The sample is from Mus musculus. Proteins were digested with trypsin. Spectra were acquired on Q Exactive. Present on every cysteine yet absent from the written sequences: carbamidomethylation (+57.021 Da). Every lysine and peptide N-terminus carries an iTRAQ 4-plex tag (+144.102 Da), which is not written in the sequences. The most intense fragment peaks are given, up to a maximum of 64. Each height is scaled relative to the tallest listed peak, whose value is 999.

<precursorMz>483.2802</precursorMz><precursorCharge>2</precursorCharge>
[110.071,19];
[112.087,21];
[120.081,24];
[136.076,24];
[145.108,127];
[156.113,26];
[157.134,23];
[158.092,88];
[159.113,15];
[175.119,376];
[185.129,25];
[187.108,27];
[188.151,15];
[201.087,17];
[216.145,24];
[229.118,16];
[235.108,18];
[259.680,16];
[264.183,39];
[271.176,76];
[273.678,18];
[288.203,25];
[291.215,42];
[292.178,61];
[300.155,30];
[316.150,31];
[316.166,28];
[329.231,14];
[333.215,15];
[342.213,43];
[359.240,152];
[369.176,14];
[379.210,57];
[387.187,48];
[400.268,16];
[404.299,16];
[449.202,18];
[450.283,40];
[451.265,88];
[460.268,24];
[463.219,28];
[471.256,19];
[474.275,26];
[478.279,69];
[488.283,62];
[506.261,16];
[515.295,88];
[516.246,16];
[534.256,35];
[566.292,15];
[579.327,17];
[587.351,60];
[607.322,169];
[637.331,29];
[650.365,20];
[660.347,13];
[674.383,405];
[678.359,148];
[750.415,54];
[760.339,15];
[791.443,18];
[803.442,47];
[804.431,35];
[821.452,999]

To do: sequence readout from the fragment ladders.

The precursor at m/z 483.2802, charge 2+, has a neutral mass of 964.546 Da.

y ladder, read from the C-terminal end, beginning with water plus a proton (19.018):
y1 175.119: +156.101 = R
y2 288.203: +113.084 = L/I
y3 359.240: +71.037 = A
y4 488.283: +129.043 = E
y5 587.351: +99.068 = V
y6 674.383: +87.032 = S
From the last y ion to the whole peptide (MH+): 291.17 = F with the terminal +144.10

In the b series, reading runs from the N-terminus and begins at a proton (1.007):
b1 292.178: +291.171 = F with the terminal +144.10
b2 379.210: +87.032 = S
b3 478.279: +99.069 = V
b4 607.322: +129.043 = E
b5 678.359: +71.037 = A
b6 791.443: +113.084 = L/I
Difference between MH+ less water and the last b ion: 156.10 = R

matched_peptide = FSVEALR; calculated_mass = 964.546 Da. The ladders do not distinguish L from I.

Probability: 98%
Peaks accounted for: y1 (175.119), y2 (288.203), y3 (359.240), y4 (488.283), y5 (587.351), y6 (674.383), b1 (292.178), b2 (379.210), b3 (478.279), b4 (607.322), b5 (678.359), b6 (791.443), y1-NH3 (158.092), y2-NH3 (271.176), y3-NH3 (342.213), y4-NH3 (471.256), b3-H2O (460.268), b5-H2O (660.347), a1 (264.183), a3 (450.283), a4 (579.327), a5 (650.365), precursor-H2O^2 (474.275), int AL-CO (157.134), int SV-CO (159.113), int AL (185.129), int SV (187.108), int EA (201.087), int VE (229.118), int VEA (300.155), int SVE (316.150), int SVEA (387.187), immonium R-NH3 (112.087), immonium F (120.081), cleaved tag (145.108)